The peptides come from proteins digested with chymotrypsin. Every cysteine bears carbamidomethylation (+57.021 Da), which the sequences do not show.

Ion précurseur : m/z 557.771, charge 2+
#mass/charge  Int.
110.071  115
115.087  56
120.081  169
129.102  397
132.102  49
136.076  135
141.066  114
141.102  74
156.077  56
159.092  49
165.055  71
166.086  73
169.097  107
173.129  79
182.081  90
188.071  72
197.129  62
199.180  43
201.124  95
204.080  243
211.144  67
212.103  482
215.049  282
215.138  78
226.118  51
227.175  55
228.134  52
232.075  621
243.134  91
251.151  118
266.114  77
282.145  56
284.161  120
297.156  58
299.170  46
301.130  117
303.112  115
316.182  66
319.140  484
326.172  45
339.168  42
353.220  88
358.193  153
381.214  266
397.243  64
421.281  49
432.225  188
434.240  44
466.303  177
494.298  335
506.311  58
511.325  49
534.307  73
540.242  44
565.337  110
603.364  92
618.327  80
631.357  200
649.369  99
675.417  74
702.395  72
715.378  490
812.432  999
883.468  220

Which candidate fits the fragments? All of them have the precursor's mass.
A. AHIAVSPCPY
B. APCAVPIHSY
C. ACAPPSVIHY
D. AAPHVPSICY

Answer: C
Matched b and y ions per candidate: 1 for A, 4 for B, 10 for C and 1 for D.

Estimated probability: 99%
Fragment ions: imm(H) 110.071 | imm(Y) 136.076 | int. AP-28 141.102 | int. AP 169.097 | y1 182.081 | a2 204.080 | b2 232.075 | int. IH 251.151 | int. PPS 282.145 | int. PSV 284.161 | y2-18 301.130 | b3 303.112 | y2 319.140 | y6^2+ 358.193 | int. PPSV 381.214 | int. PSVI 397.243 | y3 432.225 | int. PPSVI 494.298 | int. PSVIH 534.307 | y5 618.327 | int. PPSVIH 631.357 | y6 715.378 | y7 812.432 | y8 883.468